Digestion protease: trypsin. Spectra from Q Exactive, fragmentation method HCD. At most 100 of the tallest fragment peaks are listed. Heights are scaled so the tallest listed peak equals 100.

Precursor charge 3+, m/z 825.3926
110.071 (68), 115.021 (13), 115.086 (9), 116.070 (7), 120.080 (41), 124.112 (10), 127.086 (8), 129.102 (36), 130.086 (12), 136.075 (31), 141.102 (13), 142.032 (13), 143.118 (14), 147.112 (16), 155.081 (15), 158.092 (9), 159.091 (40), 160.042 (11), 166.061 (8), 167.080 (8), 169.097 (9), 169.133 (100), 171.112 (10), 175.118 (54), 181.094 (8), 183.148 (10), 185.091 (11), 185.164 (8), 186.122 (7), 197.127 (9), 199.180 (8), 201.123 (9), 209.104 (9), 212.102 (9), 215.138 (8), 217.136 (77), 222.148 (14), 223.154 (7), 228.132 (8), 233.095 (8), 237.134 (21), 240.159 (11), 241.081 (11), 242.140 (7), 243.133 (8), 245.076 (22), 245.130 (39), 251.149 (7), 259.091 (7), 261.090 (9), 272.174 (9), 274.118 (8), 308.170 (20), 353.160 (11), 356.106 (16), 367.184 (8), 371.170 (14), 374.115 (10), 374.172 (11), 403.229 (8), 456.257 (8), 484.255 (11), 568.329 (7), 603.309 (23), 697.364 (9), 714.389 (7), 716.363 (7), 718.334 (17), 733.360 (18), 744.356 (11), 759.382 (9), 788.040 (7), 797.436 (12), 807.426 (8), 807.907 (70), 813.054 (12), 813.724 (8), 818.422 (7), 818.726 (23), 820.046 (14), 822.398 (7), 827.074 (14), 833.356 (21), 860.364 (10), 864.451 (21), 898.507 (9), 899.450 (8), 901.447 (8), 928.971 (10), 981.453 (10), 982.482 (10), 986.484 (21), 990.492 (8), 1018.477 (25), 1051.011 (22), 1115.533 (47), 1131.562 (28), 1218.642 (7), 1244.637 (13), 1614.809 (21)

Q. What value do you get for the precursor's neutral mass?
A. The m/z less the proton mass (1.00728), all multiplied by 3, is 2473.156 Da.

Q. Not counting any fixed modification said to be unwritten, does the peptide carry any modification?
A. Yes, this peptide carries carbamidomethylation on K13.

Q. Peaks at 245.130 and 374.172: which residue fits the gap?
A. Observed difference: 129.042. Matching residue: glutamate (E). Residue mass: 129.043.

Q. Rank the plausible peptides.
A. LMEEDELPSWIIK(+57.02)DDAEVER (confidence 0.90)

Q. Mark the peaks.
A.
175.118 y1
403.229 y3
603.309 y5
718.334 y6
833.356 y7
1018.477 y8
1131.562 y9
1244.637 y10
759.382 y12^2
1614.809 y13
807.907 y13^2
864.451 y14^2
928.971 y15^2
986.484 y16^2
1051.011 y17^2
1115.533 y18^2
245.130 b2
374.172 b3
860.364 b7
158.092 y1-17
217.136 a2
353.160 int PSW-18
356.106 int EED-18
371.170 int PSW
374.115 int EED
484.255 int LPSW
159.091 immonium W